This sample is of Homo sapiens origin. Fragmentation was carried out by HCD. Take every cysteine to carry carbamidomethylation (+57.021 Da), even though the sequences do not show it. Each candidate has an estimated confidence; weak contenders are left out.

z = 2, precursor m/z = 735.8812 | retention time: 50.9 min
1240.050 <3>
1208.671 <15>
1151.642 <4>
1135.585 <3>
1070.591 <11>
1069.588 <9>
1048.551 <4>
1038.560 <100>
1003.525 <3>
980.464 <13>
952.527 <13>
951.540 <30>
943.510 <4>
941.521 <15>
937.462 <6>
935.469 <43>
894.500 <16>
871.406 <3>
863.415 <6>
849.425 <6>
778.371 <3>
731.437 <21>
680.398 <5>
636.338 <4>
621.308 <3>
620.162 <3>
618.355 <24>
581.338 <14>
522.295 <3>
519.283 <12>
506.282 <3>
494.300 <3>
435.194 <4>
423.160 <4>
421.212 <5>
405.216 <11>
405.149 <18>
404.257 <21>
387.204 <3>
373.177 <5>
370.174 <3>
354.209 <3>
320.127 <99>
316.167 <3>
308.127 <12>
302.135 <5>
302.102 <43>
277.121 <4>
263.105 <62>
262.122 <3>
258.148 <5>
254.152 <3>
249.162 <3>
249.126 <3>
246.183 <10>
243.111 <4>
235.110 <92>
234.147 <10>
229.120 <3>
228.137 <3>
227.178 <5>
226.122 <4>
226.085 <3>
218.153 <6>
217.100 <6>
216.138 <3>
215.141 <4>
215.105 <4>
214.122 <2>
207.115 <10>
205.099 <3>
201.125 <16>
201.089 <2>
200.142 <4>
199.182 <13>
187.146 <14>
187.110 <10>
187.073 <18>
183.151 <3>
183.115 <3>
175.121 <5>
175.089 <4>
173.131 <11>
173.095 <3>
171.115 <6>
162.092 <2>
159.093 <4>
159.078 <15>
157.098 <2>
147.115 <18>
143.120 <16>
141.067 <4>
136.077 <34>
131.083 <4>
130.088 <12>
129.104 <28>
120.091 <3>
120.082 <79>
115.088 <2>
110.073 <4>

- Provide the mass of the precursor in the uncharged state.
  With 1.00728 as the proton mass, (m/z − 1.00728) × 2 = 1469.748 Da.

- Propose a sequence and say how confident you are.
  DFGISGYLVDSVAK
Chance of being right: 99%
Other contenders: none

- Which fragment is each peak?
  - 147.12: y1
- 218.15: y2
- 404.26: y4
- 519.28: y5
- 618.36: y6
- 731.44: y7
- 894.50: y8
- 1038.56: y10
- 1151.64: y11
- 1208.67: y12
- 263.11: b2
- 320.13: b3
- 129.10: y1-H2O
- 130.09: y1-NH3
- 200.14: y2-H2O
- 201.13: y2-NH3
- 235.11: a2
- 143.12: internal GI-CO
- 171.12: internal GI
- 187.11: internal SV
- 205.10: internal FG
- 215.11: internal VD
- 258.15: internal GIS
- 308.13: internal SGY
- 373.18: internal DSVA
- 405.22: internal FGIS
- 421.21: internal ISGY
- 120.08: F immonium
- 136.08: Y immonium